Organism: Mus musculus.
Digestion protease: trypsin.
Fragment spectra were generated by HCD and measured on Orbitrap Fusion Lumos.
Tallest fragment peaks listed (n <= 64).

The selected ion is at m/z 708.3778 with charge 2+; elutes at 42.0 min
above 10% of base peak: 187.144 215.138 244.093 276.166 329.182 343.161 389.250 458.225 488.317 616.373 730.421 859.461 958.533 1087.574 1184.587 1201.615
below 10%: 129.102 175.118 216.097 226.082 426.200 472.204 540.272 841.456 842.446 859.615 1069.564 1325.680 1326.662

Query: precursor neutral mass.
That works out to 1414.741 Da: (m/z − 1.00728) × 2.

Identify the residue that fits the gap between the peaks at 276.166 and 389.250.
The residue mass of leucine or isoleucine (L/I) is 113.084, which matches the gap of 113.084.

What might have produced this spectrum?
TINEVENQVLTR
Estimated confidence: 99%
Could also be: none

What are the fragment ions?
859.46: y7, 187.14: a2, 1201.62: y10, 958.53: y8, 730.42: y6, 1087.57: y9, 244.09: int. NE, 215.14: b2, 389.25: y3, 458.23: b4, 329.18: b3, 276.17: y2, 488.32: y4, 1184.59: y10-NH3, 343.16: int. NEV, 616.37: y5, 841.46: y7-H2O, 216.10: int. NE-CO, 226.08: int. NE-H2O, 175.12: y1, 1069.56: y9-H2O, 472.20: int. NEVE, 540.27: b5-NH3

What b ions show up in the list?
b2, b3 and b4.

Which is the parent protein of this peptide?
Alpha-actinin-3 (Actn3, O88990), residues 740 to 751.

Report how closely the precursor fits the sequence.
The calculated m/z is 708.3781, so the error is -0.4 ppm.